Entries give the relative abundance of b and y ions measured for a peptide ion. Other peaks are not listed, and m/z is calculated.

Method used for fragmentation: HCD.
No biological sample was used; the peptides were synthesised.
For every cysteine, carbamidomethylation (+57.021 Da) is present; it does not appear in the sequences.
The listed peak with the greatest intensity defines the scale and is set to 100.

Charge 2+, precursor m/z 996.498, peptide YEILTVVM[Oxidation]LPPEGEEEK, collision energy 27
293.113 20 b2
406.197 19 b3
519.281 3 b4
591.262 5 y5
620.329 4 b5
719.397 6 b6
737.361 3 y13++
817.357 5 y7
818.466 3 b7
914.410 100 y8
965.501 7 b8
1027.494 19 y9
1078.585 7 b9
1174.530 21 y10
1273.598 34 y11
1372.667 17 y12
1473.714 18 y13
1586.798 3 y14

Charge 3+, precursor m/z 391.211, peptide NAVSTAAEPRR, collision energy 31
175.119 33 y1
186.087 20 b2
214.640 13 y3++
285.156 8 b3
314.680 6 y5++
350.198 17 y6++
400.722 22 y7++
428.273 13 y3
444.238 100 y8++
493.773 63 y9++
499.257 4 b10++
529.291 13 y10++

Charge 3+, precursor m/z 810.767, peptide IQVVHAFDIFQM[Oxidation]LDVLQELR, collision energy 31
175.119 26 y1
242.150 43 b2
288.203 35 y2
289.176 1 b5++
341.218 23 b3
379.232 1 y6++
417.246 23 y3
440.287 6 b4
455.743 19 b8++
512.285 7 b9++
545.304 46 y4
566.805 2 y9++
577.346 17 b5
585.819 6 b10++
630.834 2 y10++
648.383 27 b6
649.848 13 b11++
658.388 76 y5
704.369 1 y11++
723.366 15 b12++
757.457 60 y6
795.451 13 b7
837.421 3 b14++
872.484 100 y7
886.956 1 b15++
910.478 66 b8
985.568 59 y8
996.006 1 y16++
1007.527 1 b17++
1023.562 62 b9
1095.075 1 y18++
1132.603 22 y9
1170.631 25 b10
1260.662 7 y10
1298.689 11 b11
1407.730 2 y11
1445.725 2 b12
1772.904 1 b15

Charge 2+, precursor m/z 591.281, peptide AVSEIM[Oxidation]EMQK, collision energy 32
147.113 18 y1
171.113 56 b2
258.145 19 b3
275.171 10 y2
387.187 6 b4
398.191 9 y6++
406.212 15 y3
500.271 2 b5
506.228 3 y8++
535.254 18 y4
555.762 2 y9++
682.290 42 y5
795.374 43 y6
907.390 2 b8
924.417 16 y7
1011.449 100 y8
1110.517 2 y9

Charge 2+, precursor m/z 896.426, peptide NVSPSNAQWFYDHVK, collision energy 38
147.113 53 y1
214.119 100 b2
246.181 18 y2
301.151 15 b3
383.240 48 y3
498.267 18 y4
661.330 32 y5
808.399 38 y6
994.478 46 y7
1193.574 15 y9
1307.617 16 y10
1491.702 22 y12

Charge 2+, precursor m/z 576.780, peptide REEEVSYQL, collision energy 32
132.102 13 y1
260.160 10 y2
286.151 1 b2
365.672 5 b6++
415.194 5 b3
423.224 1 y3
544.236 33 b4
643.305 37 b5
730.337 100 b6
893.400 51 b7
1021.458 19 b8

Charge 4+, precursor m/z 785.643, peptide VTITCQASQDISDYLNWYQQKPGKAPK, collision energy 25
147.113 1 y1
201.123 36 b2
244.166 10 y2
299.190 1 y6++
314.207 4 b3
315.203 7 y3
363.237 1 y7++
415.255 14 b4
491.296 2 y9++
500.319 1 y5
519.956 1 y13+++
572.827 7 y10++
575.286 6 b5
597.372 13 y6
612.653 2 y15+++
641.664 7 y16+++
665.867 10 y11++
679.358 4 y17+++
703.344 15 b6
717.701 1 y18+++
722.888 31 y12++
725.467 3 y7
760.387 4 y19+++
774.381 19 b7
779.430 28 y13++
789.397 4 y20+++
813.076 1 y21+++
853.525 1 y8
855.763 2 y22+++
860.962 20 y14++
918.476 28 y15++
942.789 6 y24+++
961.992 100 y16++
980.483 4 y25+++
989.472 4 b9
1018.534 15 y17++
1076.047 20 y18++
1104.499 27 b10
1140.076 7 y19++
1144.647 2 y10
1183.592 8 y20++
1217.583 2 b11
1219.111 3 y21++
1283.140 2 y22++
1419.642 2 b13